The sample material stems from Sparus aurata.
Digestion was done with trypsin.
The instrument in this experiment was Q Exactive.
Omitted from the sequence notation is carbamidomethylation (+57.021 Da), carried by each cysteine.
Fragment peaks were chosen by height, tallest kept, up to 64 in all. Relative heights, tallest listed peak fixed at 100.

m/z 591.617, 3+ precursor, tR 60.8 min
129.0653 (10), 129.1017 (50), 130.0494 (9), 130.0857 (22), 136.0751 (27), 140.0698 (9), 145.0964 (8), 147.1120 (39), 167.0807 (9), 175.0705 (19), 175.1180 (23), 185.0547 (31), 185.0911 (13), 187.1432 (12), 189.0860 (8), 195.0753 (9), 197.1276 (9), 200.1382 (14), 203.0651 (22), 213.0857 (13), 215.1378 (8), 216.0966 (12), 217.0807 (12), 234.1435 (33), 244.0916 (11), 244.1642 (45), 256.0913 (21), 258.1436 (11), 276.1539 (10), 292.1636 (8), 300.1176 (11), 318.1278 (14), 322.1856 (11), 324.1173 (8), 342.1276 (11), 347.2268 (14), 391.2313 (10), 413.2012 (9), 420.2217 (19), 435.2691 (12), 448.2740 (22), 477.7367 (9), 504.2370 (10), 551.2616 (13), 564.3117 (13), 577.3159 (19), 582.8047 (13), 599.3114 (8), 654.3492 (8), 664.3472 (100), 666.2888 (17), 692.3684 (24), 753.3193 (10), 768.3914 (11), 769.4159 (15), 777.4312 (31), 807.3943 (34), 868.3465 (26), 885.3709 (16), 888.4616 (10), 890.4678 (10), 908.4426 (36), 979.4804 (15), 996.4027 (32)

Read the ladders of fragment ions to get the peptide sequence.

Given a precursor m/z of 591.617 and a charge of 3+, the neutral mass equals 1771.829 Da.

The y ions, taken from the C-terminus, build up from water plus a proton (19.018):
y1 147.1120: +128.0942 = K
y2 234.1435: +87.0315 = S
y3 347.2268: +113.0833 = L/I
y4 448.2740: +101.0472 = T
y5 577.3159: +129.0419 = E
y6 664.3472: +87.0313 = S
y7 777.4312: +113.0840 = L/I
Gap between the last y ion and the whole peptide (MH+): 995.41 = a stretch of undetermined residues

Stepping through the b ions from the N-terminus, beginning from a proton (1.007):
b2 292.1636: +291.1563 = tentatively K + Y, order unknown
b3 420.2217: +128.0581 = Q
b4 551.2616: +131.0399 = M
b5 666.2888: +115.0272 = D
b6 753.3193: +87.0305 = S
b7 868.3465: +115.0272 = D
b8 996.4027: +128.0562 = Q

Sequence with mass gaps: [291.1563]QMDSDQLSETLSK. Leu and Ile weigh the same, so both are written L.

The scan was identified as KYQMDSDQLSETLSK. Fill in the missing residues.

291.1563 = KY (calculated 291.158)
Its calculated mass is 1771.830 Da, and the precursor gives 1771.829.

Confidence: almost certain
Assignments: y1-18 at 129.1017; y1-17 at 130.0857; imm(Y) at 136.0751; y1 at 147.1120; y2 at 234.1435; b2 at 292.1636; SET-18 internal at 300.1176; SET internal at 318.1278; y3 at 347.2268; b3 at 420.2217; y4 at 448.2740; b4 at 551.2616; y5 at 577.3159; y6 at 664.3472; b5 at 666.2888; b6 at 753.3193; y7 at 777.4312; b7 at 868.3465; y8-17 at 888.4616; b8 at 996.4027